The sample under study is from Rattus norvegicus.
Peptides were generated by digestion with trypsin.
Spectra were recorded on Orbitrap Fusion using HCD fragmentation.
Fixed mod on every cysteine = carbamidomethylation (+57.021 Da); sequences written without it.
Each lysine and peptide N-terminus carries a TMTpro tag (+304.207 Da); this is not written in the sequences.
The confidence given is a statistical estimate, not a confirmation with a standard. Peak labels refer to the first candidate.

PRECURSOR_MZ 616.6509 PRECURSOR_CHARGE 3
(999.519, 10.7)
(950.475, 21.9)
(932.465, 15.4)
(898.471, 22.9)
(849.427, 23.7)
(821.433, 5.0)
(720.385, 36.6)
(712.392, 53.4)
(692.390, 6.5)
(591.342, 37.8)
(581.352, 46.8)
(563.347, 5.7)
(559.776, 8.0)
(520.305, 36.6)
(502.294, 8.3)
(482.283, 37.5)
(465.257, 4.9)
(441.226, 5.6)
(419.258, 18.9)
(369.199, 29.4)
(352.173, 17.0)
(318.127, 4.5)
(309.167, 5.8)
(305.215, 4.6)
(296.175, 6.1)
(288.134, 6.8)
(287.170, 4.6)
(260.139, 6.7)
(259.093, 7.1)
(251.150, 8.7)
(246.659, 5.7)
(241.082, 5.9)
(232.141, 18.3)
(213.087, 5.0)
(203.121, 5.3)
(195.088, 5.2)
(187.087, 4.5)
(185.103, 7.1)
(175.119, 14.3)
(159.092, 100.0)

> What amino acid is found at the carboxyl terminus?
Arginine (R)

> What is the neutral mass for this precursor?
M = (m/z − 1.00728) × 3 = 1846.931 Da.

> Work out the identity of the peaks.
159.092 -> imm W, 712.392 -> y6+, 581.352 -> y5+, 591.342 -> b3+, 482.283 -> y4+, 520.305 -> b2+, 720.385 -> b4+, 369.199 -> y3+, 849.427 -> b5+, 898.471 -> y7+, 950.475 -> b6+, 419.258 -> b1+, 232.141 -> y2+, 352.173 -> y3-NH3+, 932.465 -> b6-H2O+, 175.119 -> y1+, 999.519 -> y8+, 251.150 -> IH internal, 502.294 -> b2-H2O+, 185.103 -> y3++, 259.093 -> EE internal, 288.134 -> TW internal, 260.139 -> TW-CO internal, 692.390 -> a4+, 241.082 -> EE-H2O internal, 563.347 -> a3+, 441.226 -> y7-NH3++, 195.088 -> HG internal, 821.433 -> a5+, 465.257 -> y4-NH3+, 305.215 -> tag ion, 318.127 -> WM internal

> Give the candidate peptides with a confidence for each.
NTAEETWMVIHGR (firm, 99%)